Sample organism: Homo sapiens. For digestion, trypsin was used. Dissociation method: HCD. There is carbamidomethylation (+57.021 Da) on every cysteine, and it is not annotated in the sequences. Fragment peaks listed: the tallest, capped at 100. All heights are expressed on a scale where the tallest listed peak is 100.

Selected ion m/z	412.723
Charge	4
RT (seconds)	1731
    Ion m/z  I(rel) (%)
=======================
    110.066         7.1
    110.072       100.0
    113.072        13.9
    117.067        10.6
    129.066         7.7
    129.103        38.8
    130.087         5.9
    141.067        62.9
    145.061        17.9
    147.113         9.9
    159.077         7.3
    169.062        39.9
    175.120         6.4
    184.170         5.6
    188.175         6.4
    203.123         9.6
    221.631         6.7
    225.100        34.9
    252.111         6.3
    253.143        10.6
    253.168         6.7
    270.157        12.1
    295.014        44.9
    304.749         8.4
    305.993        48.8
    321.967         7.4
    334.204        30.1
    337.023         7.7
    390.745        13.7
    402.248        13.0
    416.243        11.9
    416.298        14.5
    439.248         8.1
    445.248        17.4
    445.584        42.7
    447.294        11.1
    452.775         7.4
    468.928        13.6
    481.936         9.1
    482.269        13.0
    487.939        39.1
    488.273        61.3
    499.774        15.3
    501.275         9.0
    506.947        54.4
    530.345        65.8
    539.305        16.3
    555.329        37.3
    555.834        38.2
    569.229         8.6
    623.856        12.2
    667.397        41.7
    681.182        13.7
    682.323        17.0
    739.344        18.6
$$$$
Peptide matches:
1. (+42.01)-SGGASHSELIHNLRK (prob. 99%)
Chemical formula: C69H114N24O23
Share of listed intensity explained: 59%
Species: Homo sapiens
Observed mass: 1646.863 Da
Stretches of unproven order: S7-E8, L13-R14
Fragment ions:
110.072,imm. H
129.066,int GA
129.103,y1-H2O
130.087,y1-NH3
147.113,y1
159.077,a2
169.062,b2-H2O
225.100,int SH
252.111,int HN
334.204,y5(2+)
390.745,y6(2+)
416.243,y10(3+)
416.298,y3
445.248,y11(3+)
447.294,y7(2+)
468.928,y12(3+)
487.939,y13(3+)
488.273,y13(3+) M+1
506.947,y14(3+)
530.345,y4
555.329,y9(2+)
555.834,y9(2+) M+1
623.856,y10(2+)
667.397,y5